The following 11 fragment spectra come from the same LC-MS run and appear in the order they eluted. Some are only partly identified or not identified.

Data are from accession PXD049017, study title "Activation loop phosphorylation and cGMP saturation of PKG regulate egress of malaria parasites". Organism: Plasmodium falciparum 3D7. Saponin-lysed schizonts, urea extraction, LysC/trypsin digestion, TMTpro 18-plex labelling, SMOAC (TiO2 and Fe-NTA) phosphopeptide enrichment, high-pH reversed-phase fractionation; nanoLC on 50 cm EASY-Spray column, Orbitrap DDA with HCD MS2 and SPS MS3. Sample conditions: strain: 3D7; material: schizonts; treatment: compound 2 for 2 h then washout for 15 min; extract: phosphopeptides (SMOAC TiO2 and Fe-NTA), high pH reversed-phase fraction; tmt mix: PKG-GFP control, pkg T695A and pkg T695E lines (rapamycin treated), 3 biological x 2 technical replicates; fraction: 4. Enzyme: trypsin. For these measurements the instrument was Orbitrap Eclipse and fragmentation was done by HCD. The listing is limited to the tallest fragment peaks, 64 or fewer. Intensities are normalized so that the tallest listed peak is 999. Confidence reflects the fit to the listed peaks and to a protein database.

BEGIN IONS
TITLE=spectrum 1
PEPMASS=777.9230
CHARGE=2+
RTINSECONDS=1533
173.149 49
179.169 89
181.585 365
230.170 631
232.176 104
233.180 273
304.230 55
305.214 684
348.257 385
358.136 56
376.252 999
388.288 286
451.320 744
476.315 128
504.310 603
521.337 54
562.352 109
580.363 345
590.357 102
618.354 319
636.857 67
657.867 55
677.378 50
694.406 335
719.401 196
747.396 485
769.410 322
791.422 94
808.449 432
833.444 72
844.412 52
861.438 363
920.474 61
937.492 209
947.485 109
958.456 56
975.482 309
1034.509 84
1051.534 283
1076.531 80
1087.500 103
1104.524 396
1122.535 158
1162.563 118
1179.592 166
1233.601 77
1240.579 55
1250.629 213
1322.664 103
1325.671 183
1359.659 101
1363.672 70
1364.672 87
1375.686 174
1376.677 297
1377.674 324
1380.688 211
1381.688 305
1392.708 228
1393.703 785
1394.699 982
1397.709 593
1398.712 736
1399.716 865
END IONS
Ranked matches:
* (tmtpro)-AQNENNEK(tmtpro): confident
Precursor mass error: +1.3 ppm
Source protein: Serine/threonine protein phosphatase UIS2, putative (PF3D7_1464600, Q8IKJ1)
Location: 672-679
Taxon: Plasmodium falciparum
Residues whose order the peaks leave open: none
Peak labels:
* 305.214 = whole tag
* 348.257 = a1
* 358.136 = internal-NEN
* 376.252 = b1
* 451.320 = y1
* 476.315 = a2
* 504.310 = b2
* 562.352 = y2-H2O
* 580.363 = y2
* 590.357 = a3
* 618.354 = b3
* 677.378 = y3-NH3
* 694.406 = y3
* 719.401 = a4
* 747.396 = b4
* 769.410 = prec-NH3 2+
* 791.422 = y4-NH3
* 808.449 = y4
* 833.444 = a5
* 844.412 = b5-NH3
* 861.438 = b5
* 937.492 = y5
* 947.485 = a6
* 958.456 = b6-NH3
* 975.482 = b6
* 1034.509 = y6-NH3
* 1051.534 = y6
* 1076.531 = a7
* 1087.500 = b7-NH3
* 1104.524 = b7
* 1162.563 = y7-NH3
* 1179.592 = y7

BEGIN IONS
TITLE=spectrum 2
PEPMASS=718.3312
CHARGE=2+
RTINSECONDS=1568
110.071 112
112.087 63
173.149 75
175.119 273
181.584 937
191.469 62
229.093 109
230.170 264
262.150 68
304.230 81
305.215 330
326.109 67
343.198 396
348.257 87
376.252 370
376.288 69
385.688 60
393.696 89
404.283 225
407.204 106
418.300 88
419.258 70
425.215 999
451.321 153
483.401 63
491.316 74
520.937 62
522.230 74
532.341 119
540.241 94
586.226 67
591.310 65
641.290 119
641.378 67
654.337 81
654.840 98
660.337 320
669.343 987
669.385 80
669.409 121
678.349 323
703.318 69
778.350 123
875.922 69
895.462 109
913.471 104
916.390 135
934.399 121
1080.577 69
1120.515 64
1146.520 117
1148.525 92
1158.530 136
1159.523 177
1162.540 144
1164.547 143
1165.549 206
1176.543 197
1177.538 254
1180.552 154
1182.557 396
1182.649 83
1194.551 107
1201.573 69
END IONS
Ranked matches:
* (tmtpro)-VSS(ph)HTDYSR: fairly confident
Precursor mass error: +0.9 ppm
Source protein: Inner membrane complex protein 1f, putative (PF3D7_1351700, A0A5K1K988)
Location: 562-570
Taxon: Plasmodium falciparum
Residues whose order the peaks leave open: none
Peak labels:
* 110.071 = immonium H
* 112.087 = immonium R-NH3
* 175.119 = y1
* 262.150 = y2
* 305.215 = whole tag
* 376.288 = a1
* 404.283 = b1
* 407.204 = y3-H2O
* 425.215 = y3
* 491.316 = b2
* 522.230 = y4-H2O
* 540.241 = y4
* 641.290 = y5
* 669.343 = prec-H3PO4 2+
* 778.350 = y6
* 913.471 = b6-H3PO4
* 934.399 = y8-H3PO4

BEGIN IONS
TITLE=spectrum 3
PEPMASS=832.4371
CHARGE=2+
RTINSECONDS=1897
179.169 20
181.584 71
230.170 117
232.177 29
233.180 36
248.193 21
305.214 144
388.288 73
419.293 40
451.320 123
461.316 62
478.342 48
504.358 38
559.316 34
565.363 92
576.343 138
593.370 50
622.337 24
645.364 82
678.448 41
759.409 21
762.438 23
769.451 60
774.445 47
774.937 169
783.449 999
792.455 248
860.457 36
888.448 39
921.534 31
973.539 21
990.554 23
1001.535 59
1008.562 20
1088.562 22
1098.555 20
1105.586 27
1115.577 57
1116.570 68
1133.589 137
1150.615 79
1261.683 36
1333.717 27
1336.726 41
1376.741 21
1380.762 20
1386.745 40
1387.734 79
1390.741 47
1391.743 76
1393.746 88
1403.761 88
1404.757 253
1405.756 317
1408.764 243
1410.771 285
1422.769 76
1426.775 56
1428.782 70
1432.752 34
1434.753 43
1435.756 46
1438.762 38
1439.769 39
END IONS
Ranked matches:
* (tmtpro)-RDS(ph)NEINK(tmtpro): confident
Precursor mass error: +0.5 ppm
Source protein: diphosphoinositol-pentakisphosphate 1-kinase (PF3D7_1430300, Q8ILG1)
Location: 1237-1244
Taxon: Plasmodium falciparum
Residues whose order the peaks leave open: N4-E5
Peak labels:
* 305.214 = whole tag
* 451.320 = y1
* 461.316 = b1
* 559.316 = b2-NH3
* 565.363 = y2
* 576.343 = b2
* 645.364 = b3-H3PO4
* 678.448 = y3
* 759.409 = b4-H3PO4
* 783.449 = prec-H3PO4 2+
* 888.448 = b5-H3PO4
* 921.534 = y5
* 990.554 = y6-H3PO4
* 1001.535 = b6-H3PO4
* 1105.586 = y7-H3PO4
* 1115.577 = b7-H3PO4

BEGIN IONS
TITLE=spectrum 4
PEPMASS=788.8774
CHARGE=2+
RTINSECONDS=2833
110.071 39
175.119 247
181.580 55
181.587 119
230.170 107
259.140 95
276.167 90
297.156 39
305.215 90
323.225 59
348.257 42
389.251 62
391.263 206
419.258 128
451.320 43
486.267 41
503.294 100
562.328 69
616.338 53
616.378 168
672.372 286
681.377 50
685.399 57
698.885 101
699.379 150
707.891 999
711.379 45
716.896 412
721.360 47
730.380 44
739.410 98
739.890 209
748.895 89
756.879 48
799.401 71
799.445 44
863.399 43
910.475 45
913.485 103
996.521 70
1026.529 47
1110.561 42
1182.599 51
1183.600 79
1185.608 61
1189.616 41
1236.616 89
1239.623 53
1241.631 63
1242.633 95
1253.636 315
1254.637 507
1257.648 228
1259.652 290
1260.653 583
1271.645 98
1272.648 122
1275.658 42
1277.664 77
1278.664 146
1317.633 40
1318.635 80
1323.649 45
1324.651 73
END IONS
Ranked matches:
* (tmtpro)-NM(ox)NNS(ph)LNLTR: confident
Precursor mass error: +0.1 ppm
Source protein: Filament assembling protein, putative (PF3D7_0803200, Q8IAN2)
Location: 259-268
Taxon: Plasmodium falciparum
Residues whose order the peaks leave open: M2-S5
Peak labels:
* 175.119 = y1
* 259.140 = y2-NH3
* 276.167 = y2
* 305.215 = whole tag
* 389.251 = y3
* 391.263 = a1
* 419.258 = b1
* 486.267 = y4-NH3
* 503.294 = y4
* 616.338 = b3-CH4SO
* 616.378 = y5
* 685.399 = y6-H3PO4
* 730.380 = b4-CH4SO
* 739.890 = prec-H3PO4 2+
* 756.879 = prec-CH4SO 2+
* 799.445 = y7-H3PO4
* 863.399 = b5-H3PO4
* 913.485 = y8-H3PO4

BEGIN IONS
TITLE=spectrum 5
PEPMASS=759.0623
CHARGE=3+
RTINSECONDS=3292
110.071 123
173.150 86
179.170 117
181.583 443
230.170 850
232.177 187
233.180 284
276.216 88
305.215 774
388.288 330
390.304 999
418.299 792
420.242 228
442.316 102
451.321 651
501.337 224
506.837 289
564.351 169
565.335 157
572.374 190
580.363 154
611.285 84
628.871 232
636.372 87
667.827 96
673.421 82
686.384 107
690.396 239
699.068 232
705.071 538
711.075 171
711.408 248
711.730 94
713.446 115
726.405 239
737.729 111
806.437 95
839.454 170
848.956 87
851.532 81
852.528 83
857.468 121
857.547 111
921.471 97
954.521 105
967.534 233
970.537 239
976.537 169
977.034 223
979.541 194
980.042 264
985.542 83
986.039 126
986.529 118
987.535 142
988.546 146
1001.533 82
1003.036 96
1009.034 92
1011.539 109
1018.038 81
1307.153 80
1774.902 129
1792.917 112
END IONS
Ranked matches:
* (tmtpro)-IM(ox)ATS(ph)DEDEK(tmtpro)K(tmtpro): leaning
* (tmtpro)-IM(ox)AT(ph)SDEDEK(tmtpro)K(tmtpro): doubtful
Source protein: GPN-loop GTPase 2 (PF3D7_0917700, Q8I2X6)
Location: 348-358
Taxon: Plasmodium falciparum
Peak labels (first sequence):
* 305.215 = whole tag
* 390.304 = a1
* 418.299 = b1
* 442.316 = y2 2+
* 451.321 = y1
* 501.337 = b2-CH4SO
* 506.837 = y3 2+
* 564.351 = y4 2+
* 565.335 = b2
* 572.374 = b3-CH4SO
* 628.871 = y5 2+
* 636.372 = b3
* 673.421 = b4-CH4SO
* 686.384 = y6 2+
* 726.405 = prec-H3PO4 3+
* 737.729 = prec-CH4SO 3+
* 806.437 = b5-H3PO4
* 921.471 = b6-H3PO4

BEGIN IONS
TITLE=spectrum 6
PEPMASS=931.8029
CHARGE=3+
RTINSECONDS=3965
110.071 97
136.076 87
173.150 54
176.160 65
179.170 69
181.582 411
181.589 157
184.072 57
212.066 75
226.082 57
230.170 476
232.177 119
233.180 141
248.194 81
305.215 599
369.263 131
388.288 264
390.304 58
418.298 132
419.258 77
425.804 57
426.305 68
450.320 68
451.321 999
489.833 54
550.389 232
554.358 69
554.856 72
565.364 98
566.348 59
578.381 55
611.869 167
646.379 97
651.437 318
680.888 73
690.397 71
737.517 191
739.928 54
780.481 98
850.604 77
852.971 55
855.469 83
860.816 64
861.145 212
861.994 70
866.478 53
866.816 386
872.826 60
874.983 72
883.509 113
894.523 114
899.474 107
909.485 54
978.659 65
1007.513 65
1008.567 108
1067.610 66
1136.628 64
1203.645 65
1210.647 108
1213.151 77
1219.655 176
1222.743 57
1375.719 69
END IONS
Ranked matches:
* (tmtpro)-K(tmtpro)IQEDS(ph)ST(ph)QNNETVK(tmtpro): tentative
* (tmtpro)-K(tmtpro)IQEDS(ph)S(ph)TQNNETVK(tmtpro): doubtful
* (tmtpro)-K(tmtpro)IQEDSS(ph)T(ph)QNNETVK(tmtpro): doubtful
Source protein: Uncharacterized protein (PF3D7_0724100, Q8IBL1)
Location: 243-257
Taxon: Plasmodium falciparum
Peak labels (first sequence):
* 305.215 = whole tag
* 369.263 = b1 2+
* 425.804 = b2 2+
* 451.321 = y1
* 489.833 = b3 2+
* 550.389 = y2
* 554.358 = b4 2+
* 554.856 = b4 2+ iso1
* 611.869 = b5 2+
* 646.379 = b6-H3PO4 2+
* 651.437 = y3
* 737.517 = b1
* 780.481 = y4
* 850.604 = b2
* 894.523 = y5
* 978.659 = b3
* 1008.567 = y6
* 1136.628 = y7
* 1219.655 = y8-H3PO4

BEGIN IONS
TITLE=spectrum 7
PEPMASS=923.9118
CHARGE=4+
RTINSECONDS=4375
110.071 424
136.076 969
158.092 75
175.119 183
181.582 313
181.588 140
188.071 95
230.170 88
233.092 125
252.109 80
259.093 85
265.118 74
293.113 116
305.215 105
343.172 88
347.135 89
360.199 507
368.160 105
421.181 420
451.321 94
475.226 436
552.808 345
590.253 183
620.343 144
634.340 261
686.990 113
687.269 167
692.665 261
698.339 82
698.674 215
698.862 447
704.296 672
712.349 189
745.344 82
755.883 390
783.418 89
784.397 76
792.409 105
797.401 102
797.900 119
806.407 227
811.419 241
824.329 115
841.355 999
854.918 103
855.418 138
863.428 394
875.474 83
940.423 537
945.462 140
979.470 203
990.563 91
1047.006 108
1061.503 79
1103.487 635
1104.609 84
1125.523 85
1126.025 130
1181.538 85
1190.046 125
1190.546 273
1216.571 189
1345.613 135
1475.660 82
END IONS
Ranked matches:
* (tmtpro)-RNSLTNNYENTNYS(ph)YEEIYVHNDDNAR: confident
Precursor mass error: +1.2 ppm
Source protein: Peptidase, putative (PF3D7_0321500, O97289)
Location: 458-484
Taxon: Plasmodium falciparum
Residues whose order the peaks leave open: R1-N6, Y13-E16, N25-A26
Peak labels:
* 110.071 = immonium H
* 136.076 = immonium Y
* 158.092 = y1-NH3
* 175.119 = y1
* 252.109 = internal-HN
* 259.093 = internal-EE
* 265.118 = internal-YE-CO
* 293.113 = internal-YE
* 305.215 = whole tag
* 343.172 = y3-NH3
* 360.199 = y3
* 421.181 = y7 2+
* 475.226 = y4
* 552.808 = b7 2+
* 590.253 = y5
* 634.340 = b8 2+
* 687.269 = y6-NH3
* 698.862 = b9 2+
* 704.296 = y6
* 755.883 = b10 2+
* 797.401 = b11-H2O 2+
* 797.900 = b11-NH3 2+
* 806.407 = b11 2+
* 824.329 = y7-NH3
* 841.355 = y7
* 854.918 = b12-NH3 2+
* 855.418 = b12-NH3 2+ iso1
* 863.428 = b12 2+
* 940.423 = y8
* 979.470 = b14-H3PO4 2+
* 990.563 = b6
* 1103.487 = y9
* 1104.609 = b7
* 1125.523 = b16-H3PO4 2+
* 1126.025 = b16-H3PO4 2+ iso1
* 1190.046 = b17-H3PO4 2+
* 1190.546 = b17-H3PO4 2+ iso1
* 1216.571 = y10
* 1345.613 = y11

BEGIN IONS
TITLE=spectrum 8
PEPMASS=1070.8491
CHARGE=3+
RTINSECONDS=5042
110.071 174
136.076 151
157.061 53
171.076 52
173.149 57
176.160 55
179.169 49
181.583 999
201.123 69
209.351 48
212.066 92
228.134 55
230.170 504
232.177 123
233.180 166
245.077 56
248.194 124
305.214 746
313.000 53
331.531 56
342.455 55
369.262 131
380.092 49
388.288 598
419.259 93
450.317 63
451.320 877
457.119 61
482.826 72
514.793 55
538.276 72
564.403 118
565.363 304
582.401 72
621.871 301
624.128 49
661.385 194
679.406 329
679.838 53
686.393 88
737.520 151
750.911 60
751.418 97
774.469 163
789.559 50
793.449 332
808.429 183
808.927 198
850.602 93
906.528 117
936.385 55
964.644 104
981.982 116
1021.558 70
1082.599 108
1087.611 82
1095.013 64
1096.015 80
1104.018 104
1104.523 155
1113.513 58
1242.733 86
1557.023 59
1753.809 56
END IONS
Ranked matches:
* (tmtpro)-K(tmtpro)LNYDEEDYS(ph)DEDINNNK(tmtpro): confident
Precursor mass error: +1.0 ppm
Source protein: U3 small nucleolar RNA-interacting protein 2, putative (PF3D7_1226700, Q8I5F1)
Location: 56-73
Taxon: Plasmodium falciparum
Residues whose order the peaks leave open: Y4-D5, Y9-E12
Peak labels:
* 136.076 = immonium Y
* 305.214 = whole tag
* 369.262 = b1 2+
* 451.320 = y1
* 482.826 = b3 2+
* 565.363 = y2
* 621.871 = b5 2+
* 679.406 = y3
* 686.393 = b6 2+
* 737.520 = b1
* 750.911 = b7 2+
* 751.418 = b7 2+ iso1
* 793.449 = y4
* 808.429 = b8 2+
* 808.927 = b8 2+ iso1
* 850.602 = b2
* 906.528 = y5
* 964.644 = b3
* 981.982 = b11-H3PO4 2+
* 1021.558 = y6
* 1104.018 = b13-H3PO4 2+
* 1104.523 = b13-H3PO4 2+ iso1
* 1242.733 = b5

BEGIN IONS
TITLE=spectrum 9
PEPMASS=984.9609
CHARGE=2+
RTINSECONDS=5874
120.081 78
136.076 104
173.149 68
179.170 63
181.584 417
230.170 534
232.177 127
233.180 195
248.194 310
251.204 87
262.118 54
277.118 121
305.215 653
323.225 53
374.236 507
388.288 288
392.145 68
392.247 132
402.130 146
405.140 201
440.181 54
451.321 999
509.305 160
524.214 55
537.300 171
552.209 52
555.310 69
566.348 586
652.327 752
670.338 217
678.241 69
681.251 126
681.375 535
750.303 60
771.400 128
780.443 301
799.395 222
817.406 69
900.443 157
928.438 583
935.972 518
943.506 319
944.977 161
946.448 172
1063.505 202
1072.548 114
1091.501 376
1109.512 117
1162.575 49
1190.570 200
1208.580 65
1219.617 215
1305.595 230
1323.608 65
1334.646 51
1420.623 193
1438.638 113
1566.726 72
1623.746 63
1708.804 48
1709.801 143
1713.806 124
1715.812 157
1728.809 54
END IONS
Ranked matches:
* (tmtpro)-S(ph)YDFEYVDDK(tmtpro): confident
Precursor mass error: +1.1 ppm
Source protein: Uncharacterized protein (PF3D7_1013200, Q8IJR3)
Location: 27-36
Taxon: Plasmodium falciparum
Residues whose order the peaks leave open: S1-Y2
Peak labels:
* 120.081 = immonium F
* 136.076 = immonium Y
* 277.118 = internal-FE
* 305.215 = whole tag
* 392.145 = internal-DFE
* 440.181 = internal-FEY
* 451.321 = y1
* 537.300 = b2-H3PO4
* 566.348 = y2
* 652.327 = b3-H3PO4
* 681.375 = y3
* 750.303 = b3
* 780.443 = y4
* 799.395 = b4-H3PO4
* 928.438 = b5-H3PO4
* 935.972 = prec-H3PO4 2+
* 943.506 = y5
* 1072.548 = y6
* 1091.501 = b6-H3PO4
* 1190.570 = b7-H3PO4
* 1219.617 = y7
* 1305.595 = b8-H3PO4
* 1334.646 = y8
* 1420.623 = b9-H3PO4

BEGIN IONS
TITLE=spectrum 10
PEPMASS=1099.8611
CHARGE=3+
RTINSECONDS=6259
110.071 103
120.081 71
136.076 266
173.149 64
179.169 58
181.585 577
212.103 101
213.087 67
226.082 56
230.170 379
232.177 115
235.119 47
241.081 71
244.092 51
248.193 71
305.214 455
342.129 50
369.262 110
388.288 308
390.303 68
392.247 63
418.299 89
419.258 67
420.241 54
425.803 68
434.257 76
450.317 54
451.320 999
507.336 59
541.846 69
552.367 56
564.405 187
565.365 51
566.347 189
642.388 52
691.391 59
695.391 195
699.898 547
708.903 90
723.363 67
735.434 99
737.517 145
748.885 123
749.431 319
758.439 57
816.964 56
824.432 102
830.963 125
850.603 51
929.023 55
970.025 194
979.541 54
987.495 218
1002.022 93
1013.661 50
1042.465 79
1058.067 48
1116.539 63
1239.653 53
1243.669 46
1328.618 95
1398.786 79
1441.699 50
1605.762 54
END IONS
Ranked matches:
* (tmtpro)-K(tmtpro)IYS(ph)SNDVYLT(ph)EEYEEDK(tmtpro): fairly confident
* (tmtpro)-K(tmtpro)IYSS(ph)NDVYLT(ph)EEYEEDK(tmtpro): doubtful
Precursor mass error: +0.4 ppm
Source protein: Uncharacterized protein (PF3D7_0730500, Q8IBF4)
Location: 590-607
Taxon: Plasmodium falciparum
Residues whose order the peaks leave open: S4-D7, V8-E12
Peak labels (first sequence):
* 136.076 = immonium Y
* 305.214 = whole tag
* 369.262 = b1 2+
* 425.803 = b2 2+
* 451.320 = y1
* 507.336 = b3 2+
* 541.846 = b4-H3PO4 2+
* 566.347 = y2
* 642.388 = b6-H3PO4 2+
* 695.391 = y3
* 699.898 = b7-H3PO4 2+
* 737.517 = b1
* 748.885 = b7 2+
* 749.431 = b8-H3PO4 2+
* 824.432 = y4
* 830.963 = b9-H3PO4 2+
* 850.603 = b2
* 987.495 = y5
* 1013.661 = b3
* 1116.539 = y6
* 1328.618 = y8-H3PO4
* 1398.786 = b7-H3PO4
* 1441.699 = y9-H3PO4

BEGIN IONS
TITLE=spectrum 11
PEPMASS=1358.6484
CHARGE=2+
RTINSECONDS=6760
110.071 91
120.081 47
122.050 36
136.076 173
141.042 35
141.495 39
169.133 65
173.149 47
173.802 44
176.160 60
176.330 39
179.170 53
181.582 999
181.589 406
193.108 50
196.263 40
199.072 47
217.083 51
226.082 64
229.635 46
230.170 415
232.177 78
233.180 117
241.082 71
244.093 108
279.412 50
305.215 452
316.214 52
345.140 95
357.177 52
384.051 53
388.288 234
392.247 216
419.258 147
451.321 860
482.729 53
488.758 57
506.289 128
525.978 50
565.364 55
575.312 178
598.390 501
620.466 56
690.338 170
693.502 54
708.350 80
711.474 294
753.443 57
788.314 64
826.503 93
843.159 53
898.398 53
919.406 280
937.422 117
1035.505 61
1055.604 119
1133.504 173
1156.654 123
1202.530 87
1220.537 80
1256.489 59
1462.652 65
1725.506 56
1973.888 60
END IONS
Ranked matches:
* (tmtpro)-SNS(ph)DNDVDSLETTQDIFK(tmtpro): fairly confident
* (tmtpro)-SNSDNDVDS(ph)LETTQDIFK(tmtpro): doubtful
Precursor mass error: +1.8 ppm
Source protein: Putative rRNA methyltransferase (PF3D7_1354300, Q8IDF8)
Location: 654-671
Taxon: Plasmodium falciparum
Residues whose order the peaks leave open: S3-D4, N5-E11, T13-Q14
Peak labels (first sequence):
* 120.081 = immonium F
* 305.215 = whole tag
* 345.140 = internal-TQD
* 357.177 = internal-QDI
* 392.247 = b1
* 451.321 = y1
* 506.289 = b2
* 575.312 = b3-H3PO4
* 598.390 = y2
* 690.338 = b4-H3PO4
* 711.474 = y3
* 788.314 = b4
* 826.503 = y4
* 919.406 = b6-H3PO4
* 1055.604 = y6
* 1133.504 = b8-H3PO4
* 1156.654 = y7
* 1220.537 = b9-H3PO4
* 1462.652 = b11-H3PO4